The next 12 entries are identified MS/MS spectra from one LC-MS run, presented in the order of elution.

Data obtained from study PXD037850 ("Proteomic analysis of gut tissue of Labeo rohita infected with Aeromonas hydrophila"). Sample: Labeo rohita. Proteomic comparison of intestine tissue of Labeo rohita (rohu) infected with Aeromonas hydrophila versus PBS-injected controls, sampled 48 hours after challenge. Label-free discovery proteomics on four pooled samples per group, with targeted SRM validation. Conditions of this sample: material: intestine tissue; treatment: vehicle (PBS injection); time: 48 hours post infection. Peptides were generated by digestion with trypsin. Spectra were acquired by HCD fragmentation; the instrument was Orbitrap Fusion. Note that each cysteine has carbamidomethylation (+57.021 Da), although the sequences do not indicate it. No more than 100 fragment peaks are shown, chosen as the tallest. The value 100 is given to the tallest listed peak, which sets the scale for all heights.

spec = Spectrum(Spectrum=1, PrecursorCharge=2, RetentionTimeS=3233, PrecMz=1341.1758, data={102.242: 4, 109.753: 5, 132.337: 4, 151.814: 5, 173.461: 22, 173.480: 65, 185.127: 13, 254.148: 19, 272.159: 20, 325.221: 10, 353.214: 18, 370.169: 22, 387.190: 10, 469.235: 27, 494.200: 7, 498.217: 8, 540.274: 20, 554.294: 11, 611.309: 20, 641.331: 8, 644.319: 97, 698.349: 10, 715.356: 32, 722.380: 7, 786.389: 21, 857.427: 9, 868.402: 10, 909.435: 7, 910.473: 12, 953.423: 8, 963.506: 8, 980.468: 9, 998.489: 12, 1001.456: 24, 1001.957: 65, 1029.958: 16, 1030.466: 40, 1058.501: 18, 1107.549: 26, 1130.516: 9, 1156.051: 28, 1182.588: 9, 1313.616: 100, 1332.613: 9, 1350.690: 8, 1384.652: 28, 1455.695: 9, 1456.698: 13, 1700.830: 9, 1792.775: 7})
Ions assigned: 644.319 [y6], 715.356 [y7 +A], 786.389 [y8 +A], 857.427 [y9 +A], 1058.501 [y12 +GGS], 1313.616 [y15 +PSA], 1384.652 [y16 +A], 1455.695 [y17 +A], 1156.051 [y28++], 185.127 [b2 +LA], 272.159 [b3 +S], 254.148 [b3-H2O], 353.214 [b4-H2O], 722.380 [b9-H2O], 1350.690 [b17-H2O], 370.169 [internal PSGGA], 469.235 [internal PSGGAV], 498.217 [internal PAAEE], 1456.698 [y17 13C]
Best hit: LASVPSGGAVAASSAAAPSAGGSAAAPAAEEK [90%]
PTMs: none | Observed mass: 2680.337 Da

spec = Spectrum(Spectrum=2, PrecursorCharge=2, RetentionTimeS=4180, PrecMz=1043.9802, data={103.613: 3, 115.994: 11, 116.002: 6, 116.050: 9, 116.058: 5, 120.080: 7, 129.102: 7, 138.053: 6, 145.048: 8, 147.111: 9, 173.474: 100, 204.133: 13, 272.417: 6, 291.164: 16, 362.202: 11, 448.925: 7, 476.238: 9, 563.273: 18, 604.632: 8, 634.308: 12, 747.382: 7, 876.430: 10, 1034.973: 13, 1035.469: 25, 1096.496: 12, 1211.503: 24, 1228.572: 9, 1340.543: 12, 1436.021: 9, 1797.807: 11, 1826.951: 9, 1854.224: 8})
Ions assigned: 147.111 [y1 +K], 204.133 [y2 +G], 291.164 [y3 +S], 362.202 [y4 +A], 476.238 [y5 +N], 563.273 [y6 +S], 634.308 [y7 +A], 747.382 [y8 +L], 876.430 [y9 +E], 1211.503 [b11], 1340.543 [b12 +E], 129.102 [y1-H2O], 1034.973 [precursor-H2O++], 1035.469 [precursor-NH3++]
Best hit: [-17.0265]-QAEAERDELADELASNASGK [99%]
PTMs: cyclisation to pyroglutamate on the N-terminus | Observed mass: 2085.946 Da

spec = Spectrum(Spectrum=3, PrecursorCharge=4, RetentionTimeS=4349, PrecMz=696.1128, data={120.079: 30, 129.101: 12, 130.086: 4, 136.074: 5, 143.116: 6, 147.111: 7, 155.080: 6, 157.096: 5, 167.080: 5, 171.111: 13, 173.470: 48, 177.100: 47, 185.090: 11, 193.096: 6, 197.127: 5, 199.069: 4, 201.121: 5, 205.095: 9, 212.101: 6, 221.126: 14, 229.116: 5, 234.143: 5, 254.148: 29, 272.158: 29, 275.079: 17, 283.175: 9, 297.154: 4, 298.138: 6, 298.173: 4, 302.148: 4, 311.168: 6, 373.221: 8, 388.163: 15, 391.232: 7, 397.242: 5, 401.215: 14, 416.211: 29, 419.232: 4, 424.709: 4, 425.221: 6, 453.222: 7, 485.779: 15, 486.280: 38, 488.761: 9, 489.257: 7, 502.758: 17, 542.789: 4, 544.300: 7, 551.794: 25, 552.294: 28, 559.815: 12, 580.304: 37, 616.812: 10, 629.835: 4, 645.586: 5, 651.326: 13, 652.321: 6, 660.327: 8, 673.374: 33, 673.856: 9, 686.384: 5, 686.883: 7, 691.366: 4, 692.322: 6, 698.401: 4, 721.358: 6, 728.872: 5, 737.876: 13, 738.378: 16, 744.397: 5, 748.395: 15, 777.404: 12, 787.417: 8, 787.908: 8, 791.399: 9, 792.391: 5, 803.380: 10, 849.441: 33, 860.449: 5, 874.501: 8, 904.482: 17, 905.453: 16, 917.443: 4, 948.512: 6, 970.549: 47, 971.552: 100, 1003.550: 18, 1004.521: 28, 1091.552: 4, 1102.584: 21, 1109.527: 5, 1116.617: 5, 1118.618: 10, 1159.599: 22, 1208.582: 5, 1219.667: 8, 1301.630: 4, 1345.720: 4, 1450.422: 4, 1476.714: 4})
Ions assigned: 147.111 [y1 +K], 416.211 [y4 +PGD], 544.300 [y5 +K], 691.366 [y6 +F], 748.395 [y7 +G], 849.441 [y8 +T], 425.221 [y8++], 948.512 [y9 +V], 1102.584 [y11 +PG], 551.794 [y11++], 1159.599 [y12 +G], 580.304 [y12++], 629.835 [y13++ +V], 1345.720 [y14 +S], 737.876 [y15++ +E], 787.417 [y16++ +V], 205.095 [b2 +GF], 302.148 [b3 +P], 1109.527 [b12], 1208.582 [b13 +V], 917.443 [b20++], 129.101 [y1-H2O], 130.086 [y1-NH3], 673.374 [y6-H2O], 542.789 [y11-H2O++], 728.872 [y15-H2O++], 777.404 [b8-H2O], 177.100 [a2], 212.101 [internal GPG], 254.148 [internal VGP], 283.175 [internal KPG], 311.168 [internal VGPG], 373.221 [internal FKP], 397.242 [internal PSVL], 120.079 [immonium F], 552.294 [y11++ 13C], 738.378 [y15++ 13C]
Best hit: GFPSVLGHEGAGVVESVGPGVTGFKPGDK [98%]
PTMs: none | Observed mass: 2780.422 Da

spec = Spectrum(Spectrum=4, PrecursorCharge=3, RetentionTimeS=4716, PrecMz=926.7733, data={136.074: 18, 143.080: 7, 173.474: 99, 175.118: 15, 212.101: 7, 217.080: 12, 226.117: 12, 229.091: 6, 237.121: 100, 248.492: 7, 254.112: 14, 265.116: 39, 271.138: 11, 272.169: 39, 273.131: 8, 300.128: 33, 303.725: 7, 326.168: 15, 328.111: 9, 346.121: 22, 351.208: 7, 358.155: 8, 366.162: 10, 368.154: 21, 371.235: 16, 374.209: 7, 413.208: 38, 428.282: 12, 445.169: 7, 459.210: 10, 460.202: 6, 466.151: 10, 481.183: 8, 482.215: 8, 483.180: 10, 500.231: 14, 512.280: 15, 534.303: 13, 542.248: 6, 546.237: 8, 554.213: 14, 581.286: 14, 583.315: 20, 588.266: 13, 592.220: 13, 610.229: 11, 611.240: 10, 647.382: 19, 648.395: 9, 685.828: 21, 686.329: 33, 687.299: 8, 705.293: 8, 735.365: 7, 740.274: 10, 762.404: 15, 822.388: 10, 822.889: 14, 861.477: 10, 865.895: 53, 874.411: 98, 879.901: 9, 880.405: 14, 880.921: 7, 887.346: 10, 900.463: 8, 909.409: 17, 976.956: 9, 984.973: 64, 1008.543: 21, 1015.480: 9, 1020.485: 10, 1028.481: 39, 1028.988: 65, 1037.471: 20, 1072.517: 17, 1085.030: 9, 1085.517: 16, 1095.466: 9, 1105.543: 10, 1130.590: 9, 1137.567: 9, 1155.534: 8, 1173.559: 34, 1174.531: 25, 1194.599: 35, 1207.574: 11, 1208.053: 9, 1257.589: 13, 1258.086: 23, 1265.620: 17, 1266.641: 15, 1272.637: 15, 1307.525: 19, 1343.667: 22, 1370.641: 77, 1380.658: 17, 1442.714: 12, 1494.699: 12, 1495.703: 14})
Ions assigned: 175.118 [y1 +R], 909.409 [y7], 1037.471 [y8 +Q], 1174.531 [y9 +H], 1370.641 [y11 +PV], 685.828 [y11++], 735.365 [y12++ +V], 822.388 [y14++ +SS], 879.901 [y15++ +D], 984.973 [y17++ +PL], 1028.481 [y18++ +S], 1085.030 [y19++ +L], 1257.589 [y22++ +TDE], 265.116 [b2 +TY], 366.162 [b3 +T], 481.183 [b4 +D], 610.229 [b5 +E], 1020.485 [b9], 592.220 [b5-H2O], 237.121 [a2], 271.138 [internal QAA], 326.168 [internal PLD], 328.111 [internal TDE-H2O], 346.121 [internal TDE], 358.155 [internal DEL], 500.231 [internal PLDSS], 136.074 [immonium Y], 686.329 [y11++ 13C], 822.889 [y14++ 13C], 880.405 [y15++ 13C], 1028.988 [y18++ 13C], 1258.086 [y22++ 13C]
Best hit: TYTDELSPLDSSVPVHQAANWYER [99%]
PTMs: none | Observed mass: 2777.298 Da

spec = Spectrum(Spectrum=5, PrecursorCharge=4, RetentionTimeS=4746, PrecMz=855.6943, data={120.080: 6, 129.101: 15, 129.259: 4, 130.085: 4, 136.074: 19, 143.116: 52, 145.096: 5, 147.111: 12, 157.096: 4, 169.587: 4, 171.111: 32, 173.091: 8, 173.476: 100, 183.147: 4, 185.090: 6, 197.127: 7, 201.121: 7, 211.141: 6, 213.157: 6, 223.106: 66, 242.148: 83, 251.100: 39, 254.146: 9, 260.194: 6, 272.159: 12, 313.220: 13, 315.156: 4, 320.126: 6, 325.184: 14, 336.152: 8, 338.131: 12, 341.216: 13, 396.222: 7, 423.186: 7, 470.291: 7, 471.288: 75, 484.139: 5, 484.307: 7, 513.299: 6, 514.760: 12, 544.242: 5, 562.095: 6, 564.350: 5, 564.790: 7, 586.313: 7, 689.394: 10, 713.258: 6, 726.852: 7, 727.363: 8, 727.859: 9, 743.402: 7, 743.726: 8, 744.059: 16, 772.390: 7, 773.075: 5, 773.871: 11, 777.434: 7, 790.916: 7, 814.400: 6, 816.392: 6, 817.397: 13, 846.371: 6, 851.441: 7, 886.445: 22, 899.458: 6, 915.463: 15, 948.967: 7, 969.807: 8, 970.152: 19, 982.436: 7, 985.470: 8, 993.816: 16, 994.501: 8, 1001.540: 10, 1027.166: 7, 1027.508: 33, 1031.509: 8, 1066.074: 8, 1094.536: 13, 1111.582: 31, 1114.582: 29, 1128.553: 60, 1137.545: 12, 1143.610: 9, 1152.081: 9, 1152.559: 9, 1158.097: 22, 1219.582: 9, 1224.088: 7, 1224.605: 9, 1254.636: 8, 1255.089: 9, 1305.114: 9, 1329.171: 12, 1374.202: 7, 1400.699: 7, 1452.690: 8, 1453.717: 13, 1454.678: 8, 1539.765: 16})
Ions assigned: 147.111 [y1 +K], 260.194 [y2 +I], 471.288 [y4 +PN], 586.313 [y5 +D], 1111.582 [y10], 1452.690 [y13 +PED], 726.852 [y13++], 790.916 [y14++ +K], 1152.081 [y20++], 1224.088 [y22++ +GS], 816.392 [y22+++], 1329.171 [y24++ +PL], 886.445 [y24+++], 915.463 [y25+++ +S], 969.807 [y26+++ +Y], 1027.166 [y28+++ +TA], 171.111 [b2 +GI], 242.148 [b3 +A], 341.216 [b4 +V], 513.299 [b6 +TA], 129.101 [y1-H2O], 130.085 [y1-NH3], 1094.536 [y19-H2O++], 143.116 [a2], 313.220 [a4], 851.441 [precursor-NH3++++], 254.146 [internal AVT-H2O], 272.159 [internal AVT], 325.184 [internal PNI], 336.152 [internal TAY], 423.186 [internal TAYS], 136.074 [immonium Y]
Best hit: GIAVTAYSPLGSPDRPWAKPEDPSLLDDPNIK [90%]
PTMs: none | Observed mass: 3418.748 Da

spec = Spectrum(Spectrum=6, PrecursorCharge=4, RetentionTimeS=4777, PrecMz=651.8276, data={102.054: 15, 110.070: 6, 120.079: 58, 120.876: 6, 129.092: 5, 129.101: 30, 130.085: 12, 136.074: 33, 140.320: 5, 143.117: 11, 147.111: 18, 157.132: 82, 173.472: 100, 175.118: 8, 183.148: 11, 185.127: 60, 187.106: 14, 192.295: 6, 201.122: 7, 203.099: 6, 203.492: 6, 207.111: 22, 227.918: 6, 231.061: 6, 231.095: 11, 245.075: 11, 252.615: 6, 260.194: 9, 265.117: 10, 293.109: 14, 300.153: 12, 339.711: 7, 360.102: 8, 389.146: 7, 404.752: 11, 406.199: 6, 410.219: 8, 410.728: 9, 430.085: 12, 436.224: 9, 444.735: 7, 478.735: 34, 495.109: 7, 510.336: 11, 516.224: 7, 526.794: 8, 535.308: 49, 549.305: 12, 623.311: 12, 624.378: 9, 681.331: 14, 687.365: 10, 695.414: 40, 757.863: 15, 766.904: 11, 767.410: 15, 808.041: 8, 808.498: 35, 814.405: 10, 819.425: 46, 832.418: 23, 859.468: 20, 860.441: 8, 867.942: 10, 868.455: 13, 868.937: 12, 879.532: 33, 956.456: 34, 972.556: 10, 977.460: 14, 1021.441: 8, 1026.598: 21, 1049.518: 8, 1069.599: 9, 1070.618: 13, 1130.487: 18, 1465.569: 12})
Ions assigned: 147.111 [y1 +K], 260.194 [y2 +I], 510.336 [y4 +HL], 624.378 [y5 +N], 695.414 [y6 +A], 808.498 [y7 +L], 404.752 [y7++], 879.532 [y8 +A], 1026.598 [y9 +F], 814.405 [y14++], 185.127 [b2 +LA], 300.153 [b3 +D], 129.101 [y1-H2O], 130.085 [y1-NH3], 157.132 [a2], 360.102 [internal DDE], 436.224 [internal LANH], 102.054 [immonium E], 110.070 [immonium H], 120.079 [immonium F], 136.074 [immonium Y]
Best hit: LADVDKDGYLDDEEFALANHLIK [99%]
PTMs: none | Observed mass: 2603.281 Da

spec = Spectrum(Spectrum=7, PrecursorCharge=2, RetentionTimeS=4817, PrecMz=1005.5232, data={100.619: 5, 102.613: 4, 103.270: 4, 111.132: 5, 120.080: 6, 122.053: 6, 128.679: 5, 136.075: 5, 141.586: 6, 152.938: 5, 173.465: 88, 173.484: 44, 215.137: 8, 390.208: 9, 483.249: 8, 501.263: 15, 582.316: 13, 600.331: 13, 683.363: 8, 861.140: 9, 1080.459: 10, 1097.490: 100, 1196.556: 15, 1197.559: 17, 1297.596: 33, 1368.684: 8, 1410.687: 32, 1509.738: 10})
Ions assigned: 390.208 [y3 +SQR], 1097.490 [y9], 1196.556 [y10 +V], 1297.596 [y11 +T], 1410.687 [y12 +I], 1509.738 [y13 +V], 215.137 [b2 +TI], 501.263 [b5 +TNA], 600.331 [b6 +V], 1080.459 [y9-NH3], 483.249 [b5-H2O], 582.316 [b6-H2O], 120.080 [immonium F], 136.075 [immonium Y], 1197.559 [y10 13C]
Best hit: TITNAVITVPAYFNDSQR [90%]
PTMs: none | Observed mass: 2009.032 Da

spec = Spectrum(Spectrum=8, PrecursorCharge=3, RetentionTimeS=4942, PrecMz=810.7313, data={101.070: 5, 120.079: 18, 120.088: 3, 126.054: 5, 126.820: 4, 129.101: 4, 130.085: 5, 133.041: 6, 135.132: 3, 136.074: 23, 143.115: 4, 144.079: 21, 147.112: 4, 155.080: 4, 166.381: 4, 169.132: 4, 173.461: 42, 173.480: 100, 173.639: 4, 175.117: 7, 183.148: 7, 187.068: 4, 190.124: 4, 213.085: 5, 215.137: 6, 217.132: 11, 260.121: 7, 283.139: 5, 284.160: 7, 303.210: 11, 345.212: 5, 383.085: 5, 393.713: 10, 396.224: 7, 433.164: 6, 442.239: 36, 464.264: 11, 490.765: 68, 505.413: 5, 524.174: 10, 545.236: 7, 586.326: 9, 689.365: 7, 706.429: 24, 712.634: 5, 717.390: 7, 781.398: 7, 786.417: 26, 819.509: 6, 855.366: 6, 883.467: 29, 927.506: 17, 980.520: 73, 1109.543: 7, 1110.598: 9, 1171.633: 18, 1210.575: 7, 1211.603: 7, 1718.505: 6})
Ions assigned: 175.117 [y1 +R], 689.365 [y7], 786.417 [y8 +P], 393.713 [y8++], 883.467 [y9 +P], 442.239 [y9++], 980.520 [y10 +P], 490.765 [y10++], 524.174 [b4], 283.139 [internal PAGG], 120.079 [immonium F], 133.041 [immonium C(cam)]
Best hit: FSCEPAGGLTSLTEPPPGPGFGVR [90%]
PTMs: only the fixed ones | Observed mass: 2429.172 Da

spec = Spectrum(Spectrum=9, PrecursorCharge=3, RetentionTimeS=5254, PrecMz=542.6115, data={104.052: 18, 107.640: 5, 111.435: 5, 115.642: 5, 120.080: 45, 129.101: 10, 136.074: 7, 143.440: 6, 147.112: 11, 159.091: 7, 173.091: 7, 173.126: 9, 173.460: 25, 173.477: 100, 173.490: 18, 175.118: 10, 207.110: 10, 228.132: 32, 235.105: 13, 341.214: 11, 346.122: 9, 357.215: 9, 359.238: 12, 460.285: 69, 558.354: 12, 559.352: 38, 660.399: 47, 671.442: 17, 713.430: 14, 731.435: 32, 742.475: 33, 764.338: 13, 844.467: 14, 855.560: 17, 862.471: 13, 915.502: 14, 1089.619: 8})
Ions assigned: 175.118 [y1 +R], 359.238 [y3 +AL], 460.285 [y4 +T], 559.352 [y5 +V], 660.399 [y6 +T], 731.435 [y7 +A], 862.471 [y8 +M], 235.105 [b2 +FS], 764.338 [b7], 713.430 [y7-H2O], 357.215 [y7-H2O++], 844.467 [y8-H2O], 915.502 [y9-H2O], 207.110 [a2], 173.091 [internal AT], 346.122 [internal SEE], 104.052 [immonium M], 120.080 [immonium F]
Best hit: FSSEEIAMATVTALR [99%]
PTMs: none | Observed mass: 1624.813 Da
Probably mixed in: AGVLALANLLK, charge 2, m/z 541.85; its peaks: 147.112 [y1], 228.132 [b3], 341.214 [b4], 558.354 [y5], 671.442 [y6], 742.475 [y7], 855.560 [y8]

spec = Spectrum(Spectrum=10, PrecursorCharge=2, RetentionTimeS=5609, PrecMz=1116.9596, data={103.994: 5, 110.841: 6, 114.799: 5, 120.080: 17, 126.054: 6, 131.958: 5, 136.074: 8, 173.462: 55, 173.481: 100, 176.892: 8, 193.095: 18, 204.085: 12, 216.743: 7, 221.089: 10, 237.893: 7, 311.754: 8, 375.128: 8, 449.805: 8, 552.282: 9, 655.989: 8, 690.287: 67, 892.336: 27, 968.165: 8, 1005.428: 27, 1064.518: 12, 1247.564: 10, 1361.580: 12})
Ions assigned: 690.287 [y6], 892.336 [y8 +SD], 1005.428 [y9 +L], 1247.564 [y11 +EI], 1361.580 [y12 +N], 221.089 [b2 +GY], 193.095 [a2], 375.128 [internal EMN], 120.080 [immonium F], 136.074 [immonium Y]
Best hit: GYFDEEMNEILSDPDDDTK [90%]
PTMs: none | Observed mass: 2231.905 Da

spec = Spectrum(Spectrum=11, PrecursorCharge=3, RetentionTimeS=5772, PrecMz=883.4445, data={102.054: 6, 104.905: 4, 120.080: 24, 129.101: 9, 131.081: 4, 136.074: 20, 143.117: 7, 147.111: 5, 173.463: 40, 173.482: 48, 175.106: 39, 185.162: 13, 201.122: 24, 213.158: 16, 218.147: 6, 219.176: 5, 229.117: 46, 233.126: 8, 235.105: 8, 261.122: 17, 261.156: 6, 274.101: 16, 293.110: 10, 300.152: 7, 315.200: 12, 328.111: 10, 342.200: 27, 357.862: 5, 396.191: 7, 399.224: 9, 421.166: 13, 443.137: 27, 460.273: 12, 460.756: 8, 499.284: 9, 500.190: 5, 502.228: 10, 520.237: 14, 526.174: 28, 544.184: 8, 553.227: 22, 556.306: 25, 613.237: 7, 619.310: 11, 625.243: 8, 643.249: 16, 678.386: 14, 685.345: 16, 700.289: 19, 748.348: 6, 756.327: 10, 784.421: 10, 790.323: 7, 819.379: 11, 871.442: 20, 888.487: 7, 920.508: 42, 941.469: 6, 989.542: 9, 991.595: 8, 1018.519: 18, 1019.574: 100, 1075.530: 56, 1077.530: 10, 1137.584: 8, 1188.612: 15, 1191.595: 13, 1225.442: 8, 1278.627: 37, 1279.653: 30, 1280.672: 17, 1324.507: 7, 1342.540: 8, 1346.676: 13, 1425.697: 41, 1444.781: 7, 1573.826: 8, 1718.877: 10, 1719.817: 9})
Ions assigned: 175.106 [y2 +VG], 678.386 [b7], 920.508 [b9 +LE], 460.756 [b9++], 1019.574 [b10 +V], 1718.877 [b15], 1278.627 [b23-NH3++], 328.111 [internal PDD], 443.137 [internal PDDD], 544.184 [internal PDDDT], 553.227 [internal PYYE], 643.249 [internal PDDDTV], 700.289 [internal PYYEF], 102.054 [immonium E], 120.080 [immonium F], 136.074 [immonium Y]
Best hit: KGPAPLNLEVPYYEFPDDDTVIVG [90%]
PTMs: none | Observed mass: 2647.312 Da
Probably mixed in: DLIFSDSTSELVELAK, charge 2, m/z 883.96; its peaks: 147.111 [y1], 218.147 [y2], 229.117 [b2], 342.200 [b3], 460.273 [y4], 989.542 [y9], 1191.595 [y11], 1425.697 [y13]

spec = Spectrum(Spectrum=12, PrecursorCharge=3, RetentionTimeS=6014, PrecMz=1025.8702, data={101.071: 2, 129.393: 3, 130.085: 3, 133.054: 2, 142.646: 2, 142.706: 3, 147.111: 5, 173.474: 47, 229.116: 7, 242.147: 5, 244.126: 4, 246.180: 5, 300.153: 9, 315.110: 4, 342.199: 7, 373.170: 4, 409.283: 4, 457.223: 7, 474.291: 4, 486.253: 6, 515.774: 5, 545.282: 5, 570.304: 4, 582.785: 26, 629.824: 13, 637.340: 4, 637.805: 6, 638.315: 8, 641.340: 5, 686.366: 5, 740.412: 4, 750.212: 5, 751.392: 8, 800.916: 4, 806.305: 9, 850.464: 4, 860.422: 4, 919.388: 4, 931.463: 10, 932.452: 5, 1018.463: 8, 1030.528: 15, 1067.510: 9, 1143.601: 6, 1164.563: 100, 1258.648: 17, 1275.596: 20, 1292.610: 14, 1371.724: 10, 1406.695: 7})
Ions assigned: 147.111 [y1 +K], 246.180 [y2 +V], 474.291 [y4 +DL], 637.340 [y5 +Y], 751.392 [y6 +N], 850.464 [y7 +V], 1067.510 [y9 +GC], 1164.563 [y10 +P], 582.785 [y10++], 1292.610 [y11 +Q], 244.126 [b2 +DK], 373.170 [b3 +E], 486.253 [b4 +I], 860.422 [b8], 931.463 [b9 +A], 1030.528 [b10 +V], 515.774 [b10++], 1143.601 [b11 +L], 1258.648 [b12 +D], 629.824 [b12++], 1371.724 [b13 +L], 686.366 [b13++], 130.085 [y1-NH3], 1275.596 [y11-NH3], 637.805 [y11-H2O++], 457.223 [b9-H2O++], 1406.695 [b26-H2O++], 229.116 [internal LD], 242.147 [internal IQ], 300.153 [internal IDA], 315.110 [internal PGC], 342.199 [internal LDL], 101.071 [immonium Q]
Best hit: DKEISSSLAVLDLIDAIQPGCVNYDLVK [99%]
PTMs: only the fixed ones | Observed mass: 3074.589 Da